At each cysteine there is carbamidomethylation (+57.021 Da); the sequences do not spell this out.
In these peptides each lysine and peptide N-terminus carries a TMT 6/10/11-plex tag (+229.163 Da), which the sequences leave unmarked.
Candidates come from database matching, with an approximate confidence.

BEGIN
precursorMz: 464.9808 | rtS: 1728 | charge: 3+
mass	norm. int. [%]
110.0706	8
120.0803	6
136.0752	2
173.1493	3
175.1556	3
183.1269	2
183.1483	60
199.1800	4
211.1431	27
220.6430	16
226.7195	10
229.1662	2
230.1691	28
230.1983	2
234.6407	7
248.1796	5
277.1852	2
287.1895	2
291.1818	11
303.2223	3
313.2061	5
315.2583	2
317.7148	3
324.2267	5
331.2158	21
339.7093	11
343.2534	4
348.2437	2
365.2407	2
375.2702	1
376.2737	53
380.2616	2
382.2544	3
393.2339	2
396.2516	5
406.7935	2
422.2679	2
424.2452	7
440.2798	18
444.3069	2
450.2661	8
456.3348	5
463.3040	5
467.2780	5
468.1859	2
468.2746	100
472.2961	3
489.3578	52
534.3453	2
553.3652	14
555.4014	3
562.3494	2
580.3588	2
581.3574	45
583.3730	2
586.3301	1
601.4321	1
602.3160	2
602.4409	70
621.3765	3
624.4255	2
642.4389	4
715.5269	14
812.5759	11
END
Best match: THIPILLK
Certainty: 99%
Also possible: none in contention
Calculated monoisotopic mass: 1391.9270 Da | Error: -4.6 ppm | Share of listed intensity explained: 81% | Bond coverage: 7 of 7
Assignments:
* 110.0706 = immonium H
* 183.1483 = internal-IP-CO
* 211.1431 = internal-IP
* 230.1691 = whole tag
* 234.6407 = b2^2
* 291.1818 = b3^2
* 303.2223 = a1
* 324.2267 = internal-IPI
* 331.2158 = b1
* 339.7093 = b4^2
* 376.2737 = y1
* 396.2516 = b5^2
* 406.7935 = y5^2
* 440.2798 = a2
* 450.2661 = b2-H2O
* 468.2746 = b2
* 489.3578 = y2
* 553.3652 = a3
* 581.3574 = b3
* 602.4409 = y3
* 715.5269 = y4
* 812.5759 = y5

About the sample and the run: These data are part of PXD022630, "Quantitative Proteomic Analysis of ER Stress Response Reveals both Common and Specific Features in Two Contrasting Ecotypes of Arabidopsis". This one is from Arabidopsis thaliana. Sample details: material: whole seedlings. Peptides were generated by digestion with trypsin. Spectra were recorded on Q Exactive using HCD fragmentation.